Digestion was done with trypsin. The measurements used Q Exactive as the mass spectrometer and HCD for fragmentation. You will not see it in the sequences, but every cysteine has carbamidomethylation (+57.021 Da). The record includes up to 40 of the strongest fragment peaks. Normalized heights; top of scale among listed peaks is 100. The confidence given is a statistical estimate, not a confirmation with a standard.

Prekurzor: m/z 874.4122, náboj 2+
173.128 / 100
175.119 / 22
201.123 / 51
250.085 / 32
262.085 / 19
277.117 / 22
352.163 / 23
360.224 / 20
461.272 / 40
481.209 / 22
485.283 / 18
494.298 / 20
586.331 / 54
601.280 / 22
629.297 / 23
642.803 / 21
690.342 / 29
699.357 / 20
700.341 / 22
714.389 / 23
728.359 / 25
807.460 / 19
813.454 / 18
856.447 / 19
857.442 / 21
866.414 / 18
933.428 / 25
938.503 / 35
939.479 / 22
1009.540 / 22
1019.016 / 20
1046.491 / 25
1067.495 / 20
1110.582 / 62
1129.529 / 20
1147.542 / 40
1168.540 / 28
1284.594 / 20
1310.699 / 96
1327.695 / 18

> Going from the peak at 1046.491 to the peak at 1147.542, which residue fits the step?
Taking the difference yields 101.051, in agreement with threonine (T), residue mass 101.048.

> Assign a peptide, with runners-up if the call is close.
GFFEVTHDITHLTCA (99%)

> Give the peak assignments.
250.09: y2 | 352.16: b3 | 481.21: b4 | 601.28: y5 | 642.80: b11^2 | 690.34: b12-H2O^2 | 699.36: b12^2 | 1046.49: b9 | 1067.50: y9 | 1129.53: b10-H2O | 1147.54: b10 | 1168.54: y10 | 1284.59: b11

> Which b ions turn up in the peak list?
b3, b4, b9, b10, b11 and b12.

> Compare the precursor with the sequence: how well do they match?
Calc. m/z 874.4091, error +3.6 ppm.

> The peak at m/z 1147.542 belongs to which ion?
The peak at m/z 1147.542 is b10: the first 10 residues (GFFEVTHDIT), charge 1+.

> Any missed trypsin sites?
No, none.